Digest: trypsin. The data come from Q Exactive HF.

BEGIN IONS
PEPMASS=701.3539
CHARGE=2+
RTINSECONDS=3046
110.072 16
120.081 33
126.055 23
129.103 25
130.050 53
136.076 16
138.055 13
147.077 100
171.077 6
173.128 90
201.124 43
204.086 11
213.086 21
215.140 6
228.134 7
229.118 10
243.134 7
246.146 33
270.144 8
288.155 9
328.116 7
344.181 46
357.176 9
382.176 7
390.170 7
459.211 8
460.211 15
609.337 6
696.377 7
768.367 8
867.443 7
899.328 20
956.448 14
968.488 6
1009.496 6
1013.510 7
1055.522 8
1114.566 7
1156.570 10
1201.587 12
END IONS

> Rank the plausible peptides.
SLSTGNSKSFFVQ [99%]

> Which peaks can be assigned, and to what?
120.081 → imm F
130.050 → y1-NH3
147.077 → y1
173.128 → a2
201.124 → b2
228.134 → y2-H2O
229.118 → y2-NH3
246.146 → y2
270.144 → b3-H2O
288.155 → b3
382.176 → int(SFF)
1009.496 → b10
1013.510 → y9
1114.566 → y10
1156.570 → b11
1201.587 → y11

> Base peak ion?
What appears at m/z 147.077 is y1, namely the last residue (Q), charge 1+.